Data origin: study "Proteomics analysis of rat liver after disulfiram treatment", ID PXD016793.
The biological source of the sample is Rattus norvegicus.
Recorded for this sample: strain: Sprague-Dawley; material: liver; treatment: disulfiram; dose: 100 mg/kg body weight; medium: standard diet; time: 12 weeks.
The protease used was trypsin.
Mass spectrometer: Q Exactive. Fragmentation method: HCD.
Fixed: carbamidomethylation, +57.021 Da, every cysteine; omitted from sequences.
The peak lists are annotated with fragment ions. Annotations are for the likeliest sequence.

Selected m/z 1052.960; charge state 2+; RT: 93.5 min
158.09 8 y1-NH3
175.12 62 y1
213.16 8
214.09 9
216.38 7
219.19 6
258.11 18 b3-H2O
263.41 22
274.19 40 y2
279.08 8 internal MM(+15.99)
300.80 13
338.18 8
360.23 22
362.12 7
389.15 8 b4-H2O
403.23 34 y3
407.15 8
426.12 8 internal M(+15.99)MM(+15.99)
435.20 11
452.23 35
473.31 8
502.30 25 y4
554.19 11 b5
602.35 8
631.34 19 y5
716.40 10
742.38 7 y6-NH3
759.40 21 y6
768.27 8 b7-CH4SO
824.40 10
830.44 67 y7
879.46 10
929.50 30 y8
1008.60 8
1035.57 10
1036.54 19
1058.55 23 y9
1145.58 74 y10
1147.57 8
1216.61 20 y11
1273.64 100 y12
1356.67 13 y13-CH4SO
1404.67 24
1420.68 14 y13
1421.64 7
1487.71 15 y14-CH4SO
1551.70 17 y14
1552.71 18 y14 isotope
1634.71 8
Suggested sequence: TSSMM(+15.99)MM(+15.99)GASEVAQEVEVR
How sure: 50%
Competing matches: TSSMM(+15.99)M(+15.99)MGASEVAQEVEVR, probability 45%
Precursor neutral mass: 2103.905 Da